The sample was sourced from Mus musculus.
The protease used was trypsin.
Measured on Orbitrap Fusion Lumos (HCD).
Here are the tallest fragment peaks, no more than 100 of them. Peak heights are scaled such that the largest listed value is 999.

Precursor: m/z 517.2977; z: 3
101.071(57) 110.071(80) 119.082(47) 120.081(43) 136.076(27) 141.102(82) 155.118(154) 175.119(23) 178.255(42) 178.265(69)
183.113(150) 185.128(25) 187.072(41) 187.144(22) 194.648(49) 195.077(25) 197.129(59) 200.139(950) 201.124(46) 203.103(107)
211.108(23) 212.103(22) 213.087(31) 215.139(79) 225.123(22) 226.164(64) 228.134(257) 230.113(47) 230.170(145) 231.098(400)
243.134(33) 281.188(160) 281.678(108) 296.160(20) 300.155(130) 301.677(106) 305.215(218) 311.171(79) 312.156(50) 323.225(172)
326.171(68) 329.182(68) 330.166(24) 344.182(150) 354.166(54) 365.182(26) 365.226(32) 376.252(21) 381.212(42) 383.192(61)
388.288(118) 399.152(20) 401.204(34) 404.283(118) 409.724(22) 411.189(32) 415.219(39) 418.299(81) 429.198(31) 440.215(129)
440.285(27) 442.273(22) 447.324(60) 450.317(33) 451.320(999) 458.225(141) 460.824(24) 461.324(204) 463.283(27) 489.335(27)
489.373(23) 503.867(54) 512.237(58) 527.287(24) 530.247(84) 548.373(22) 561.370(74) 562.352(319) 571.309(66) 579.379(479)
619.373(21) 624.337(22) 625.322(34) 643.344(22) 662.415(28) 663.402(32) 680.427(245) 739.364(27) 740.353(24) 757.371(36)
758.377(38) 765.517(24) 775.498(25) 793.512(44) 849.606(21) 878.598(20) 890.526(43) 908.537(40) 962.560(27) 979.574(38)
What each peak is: imm(Q) (101.071) | IA internal (185.128) | AD internal (187.072) | IT-CO internal (187.144) | IT-H2O internal (197.129) | a2 (200.139) | TE-CO internal (203.103) | b2-NH3 (211.108) | TQ-H2O internal (212.103) | TE-H2O internal (213.087) | IT internal (215.139) | EI-H2O internal (225.123) | y1++ (226.164) | b2 (228.134) | TQ internal (230.113) | TE internal (231.098) | EI internal (243.134) | y2-NH3++ (281.678) | IAD internal (300.155) | cleaved tag (305.215) | b3-H2O (311.171) | b3-NH3 (312.156) | ITE-H2O internal (326.171) | b3 (329.182) | DLT internal (330.166) | ITE internal (344.182) | ADLT internal (401.204) | TEIA internal (415.219) | EIAD internal (429.198) | b4-H2O (440.215) | y1 (451.320) | b4 (458.225) | y2-H2O (561.370) | y2-NH3 (562.352) | b5 (571.309) | y2 (579.379) | b6-H2O (624.337) | b6-NH3 (625.322) | y3-H2O (662.415) | y3-NH3 (663.402) | y3 (680.427) | b7-H2O (739.364) | b7-NH3 (740.353) | b7 (757.371) | y4-H2O (775.498) | y4 (793.512) | y5-H2O (890.526) | y5 (908.537) | y6 (979.574)
Proposed sequence: NITEIADLTQK(+304.21)
Reliability: 99%
Mods: a TMTpro tag on K11
Formula: C61[13C]7H117N15[15N]2O23
Calculated mass: 1548.8684 Da
Mass error: +1.9 ppm
Intensity explained: 67%
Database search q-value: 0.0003
From protein: Troponin I, cardiac muscle (Tnni3, P48787)
Taxon: Mus musculus
Measured neutral mass: 1548.871 Da
Order taken from the database: N1-I2